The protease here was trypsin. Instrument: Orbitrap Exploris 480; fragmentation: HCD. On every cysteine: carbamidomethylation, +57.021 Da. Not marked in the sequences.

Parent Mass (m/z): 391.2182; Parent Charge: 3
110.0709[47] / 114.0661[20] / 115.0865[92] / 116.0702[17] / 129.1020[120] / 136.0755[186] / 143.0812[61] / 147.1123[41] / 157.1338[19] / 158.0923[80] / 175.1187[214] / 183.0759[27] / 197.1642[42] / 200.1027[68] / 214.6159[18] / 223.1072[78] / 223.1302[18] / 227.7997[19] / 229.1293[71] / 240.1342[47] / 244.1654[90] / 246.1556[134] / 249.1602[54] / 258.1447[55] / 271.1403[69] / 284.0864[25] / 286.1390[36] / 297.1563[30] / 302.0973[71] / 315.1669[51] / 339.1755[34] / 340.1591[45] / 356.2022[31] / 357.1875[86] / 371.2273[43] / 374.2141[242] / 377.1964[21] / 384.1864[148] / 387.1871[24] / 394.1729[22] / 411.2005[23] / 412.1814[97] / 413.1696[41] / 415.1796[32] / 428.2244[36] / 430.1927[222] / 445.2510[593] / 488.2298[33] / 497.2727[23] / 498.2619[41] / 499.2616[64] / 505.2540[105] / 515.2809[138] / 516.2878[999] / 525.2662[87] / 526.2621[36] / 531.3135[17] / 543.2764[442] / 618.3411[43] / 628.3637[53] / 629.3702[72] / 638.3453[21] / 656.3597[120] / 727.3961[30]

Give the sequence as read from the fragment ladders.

Precursor m/z 391.2182, charge 3+, neutral mass 1170.633 Da.

Here is the y series, read from the C-terminus and starting from water plus a proton (19.018):
y1 175.1187: +156.1009 = R
y2 246.1556: +71.0369 = A
y3 374.2141: +128.0585 = Q
y4 445.2510: +71.0369 = A
y5 516.2878: +71.0368 = A
y6 629.3702: +113.0824 = L/I
MH+ - last y ion: 542.27 = unidentified residues

b ladder from the N-terminus, baseline proton = 1.007:
b2 258.1447: +257.1374 = possibly E + K, or R + T (order not shown)
b3 315.1669: +57.0222 = G
b4 430.1927: +115.0258 = D
b5 543.2764: +113.0837 = L/I
b6 656.3597: +113.0833 = L/I
b7 727.3961: +71.0364 = A

The steps fix [gap 257.1374]GDLLAAQAR, where a mass stands for residues that they leave open. L is written for L/I.

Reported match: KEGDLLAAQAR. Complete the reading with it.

KE accounts for the 257.1374 gap (calc. 257.138).
Calculated mass 1170.636 Da; observed 1170.633 Da.

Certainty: firm
Assigned peaks:
175.1187  y1
246.1556  y2
374.2141  y3
445.2510  y4
223.1302  y4²⁺
516.2878  y5
629.3702  y6
258.1447  b2
315.1669  b3
430.1927  b4
543.2764  b5
656.3597  b6
727.3961  b7
158.0923  y1-NH3
229.1293  y2-NH3
356.2022  y3-H2O
357.1875  y3-NH3
428.2244  y4-NH3
214.6159  y4-NH3²⁺
240.1342  b2-H2O
297.1563  b3-H2O
412.1814  b4-H2O
413.1696  b4-NH3
525.2662  b5-H2O
638.3453  b6-H2O
515.2809  a5
628.3637  a6
115.0865  int. AA-CO
143.0812  int. AA
200.1027  int. AQ
271.1403  int. AAQ
284.0864  int. EGD-H2O
286.1390  int. GDL
302.0973  int. EGD
415.1796  int. EGDL